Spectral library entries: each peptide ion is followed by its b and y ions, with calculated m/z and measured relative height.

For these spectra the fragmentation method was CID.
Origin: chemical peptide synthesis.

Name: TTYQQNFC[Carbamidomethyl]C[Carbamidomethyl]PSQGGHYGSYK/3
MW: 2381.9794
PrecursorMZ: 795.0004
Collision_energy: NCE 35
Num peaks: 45
309.150 3 y(5) 2+
310.176 10 y(2)
366.166 15 b(3)
377.680 13 y(6) 2+
397.208 10 y(3)
406.190 7 y(7) 2+
434.701 49 y(8) 2+
454.230 29 y(4)
494.225 44 b(4)
498.730 13 y(9) 2+
542.246 20 y(10) 2+
590.773 337 y(11) 2+
617.293 50 y(5)
622.283 70 b(5)
670.788 271 y(12) 2+
736.326 54 b(6)
750.803 511 y(13) 2+
754.352 20 y(6)
811.373 23 y(7)
824.338 416 y(14) 2+
868.395 112 y(8)
881.359 786 y(15) 2+
883.394 71 b(7)
945.388 763 y(16) 2+
965.386 19 b(16) 2+
993.897 7 b(17) 2+
996.453 22 y(9)
1009.418 553 y(17) 2+
1037.412 4 b(18) 2+
1043.425 26 b(8)
1083.485 71 y(10)
1090.949 999 y(18) 2+
1141.473 30 y(19) 2+
1180.538 106 y(11)
1203.456 45 b(9)
1300.509 5 b(10)
1340.569 22 y(12)
1387.541 5 b(11)
1500.599 7 y(13)
1515.599 6 b(12)
1572.621 1 b(13)
1629.642 1 b(14)
1647.668 2 y(14)
1761.711 1 y(15)
1889.769 1 y(16)

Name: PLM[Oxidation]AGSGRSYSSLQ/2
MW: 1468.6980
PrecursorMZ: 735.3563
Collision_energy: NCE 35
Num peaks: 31
211.144 44 b(2)
260.160 41 y(2)
347.193 42 y(3)
358.180 406 b(3)
393.700 45 b(8) 2+
429.217 214 b(4)
434.225 57 y(4)
437.216 41 b(9) 2+
449.225 24 y(8) 2+
486.238 106 b(5)
518.748 120 b(10) 2+
521.252 39 y(10) 2+
562.264 410 b(11) 2+
573.270 248 b(6)
597.288 822 y(5)
605.780 830 b(12) 2+
662.322 999 b(13) 2+
684.320 62 y(6)
786.393 292 b(8)
840.421 45 y(7)
873.425 148 b(9)
897.442 238 y(8)
984.474 204 y(9)
1036.488 508 b(10)
1041.496 461 y(10)
1112.533 427 y(11)
1123.520 262 b(11)
1210.552 211 b(12)
1259.568 276 y(12)
1323.636 174 b(13)
1372.653 29 y(13)

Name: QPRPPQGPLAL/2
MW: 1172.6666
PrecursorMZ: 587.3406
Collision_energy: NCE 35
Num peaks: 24
203.139 107 y(2)
226.119 13 b(2)
316.223 9 y(3)
381.206 8 b(7) 2+
382.220 65 b(3)
413.276 211 y(4)
429.733 20 b(8) 2+
470.297 390 y(5)
474.785 30 y(9) 2+
479.272 21 b(4)
486.275 66 b(9) 2+
521.793 999 b(10) 2+
523.311 85 y(10) 2+
576.325 5 b(5)
598.356 5 y(6)
695.409 16 y(7)
704.384 35 b(6)
761.405 19 b(7)
792.461 167 y(8)
858.458 1 b(8)
948.562 24 y(9)
971.542 23 b(9)
1042.579 28 b(10)
1045.615 5 y(10)

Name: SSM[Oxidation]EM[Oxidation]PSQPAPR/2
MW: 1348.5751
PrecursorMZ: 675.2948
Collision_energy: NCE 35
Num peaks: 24
272.172 125 y(2)
322.107 16 b(3)
328.180 1 y(6) 2+
343.209 19 y(3)
376.706 2 y(7) 2+
440.262 805 y(4)
450.224 10 y(8) 2+
451.149 50 b(4)
514.745 4 y(9) 2+
568.320 98 y(5)
588.263 140 y(10) 2+
598.185 449 b(5)
631.779 25 y(11) 2+
655.352 26 y(6)
695.237 9 b(6)
752.405 999 y(7)
782.270 57 b(7)
899.440 148 y(8)
910.328 423 b(8)
1007.381 12 b(9)
1028.483 97 y(9)
1078.418 133 b(10)
1175.471 12 b(11)
1175.518 12 y(10)

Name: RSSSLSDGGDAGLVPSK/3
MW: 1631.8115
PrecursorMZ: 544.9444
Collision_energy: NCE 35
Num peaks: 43
234.145 10 y(2)
244.140 9 b(2)
266.148 1 b(5) 2+
272.179 4 y(5) 2+
331.172 502 b(3)
331.198 502 y(3)
336.208 20 y(7) 2+
367.177 8 b(7) 2+
393.721 8 y(8) 2+
395.688 12 b(8) 2+
418.204 7 b(4)
422.232 13 y(9) 2+
424.199 18 b(9) 2+
430.266 189 y(4)
450.743 17 y(10) 2+
481.712 54 b(10) 2+
508.256 77 y(11) 2+
517.231 206 b(11) 2+
531.289 25 b(5)
551.772 1 y(12) 2+
600.372 175 y(6)
602.284 393 b(13) 2+
608.314 10 y(13) 2+
618.321 17 b(6)
651.818 999 b(14) 2+
651.830 999 y(14) 2+
671.409 51 y(7)
700.344 24 b(15) 2+
733.348 18 b(7)
738.862 7 y(16) 2+
743.860 21 b(16) 2+
786.436 14 y(8)
790.369 9 b(8)
843.457 14 y(9)
847.390 16 b(9)
900.479 10 y(10)
962.417 12 b(10)
1015.505 3 y(11)
1033.454 2 b(11)
1090.476 6 b(12)
1102.537 1 y(12)
1203.560 4 b(13)
1215.622 1 y(13)

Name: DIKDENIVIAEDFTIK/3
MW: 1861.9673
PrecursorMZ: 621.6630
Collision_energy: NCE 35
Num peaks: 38
179.110 1 b(3) 2+
181.126 1 y(3) 2+
229.118 28 b(2)
260.197 50 y(2)
301.145 8 b(5) 2+
312.174 4 y(5) 2+
357.213 43 b(3)
358.167 21 b(6) 2+
361.245 80 y(3)
412.213 69 y(7) 2+
414.709 195 b(7) 2+
464.243 999 b(8) 2+
468.755 470 y(8) 2+
472.240 58 b(4)
508.313 131 y(4)
518.290 412 y(9) 2+
520.785 831 b(9) 2+
556.303 562 b(10) 2+
601.283 68 b(5)
631.853 5 y(11) 2+
678.338 76 b(12) 2+
696.374 3 y(12) 2+
715.326 182 b(6)
751.872 80 b(13) 2+
752.383 793 y(6)
802.396 136 b(14) 2+
817.935 54 y(14) 2+
823.420 887 y(7)
828.410 751 b(7)
858.938 149 b(15) 2+
874.477 11 y(15) 2+
927.478 612 b(8)
936.504 996 y(8)
1035.572 99 y(9)
1040.562 65 b(9)
1111.599 5 b(10)
1355.669 3 b(12)
1391.742 2 y(12)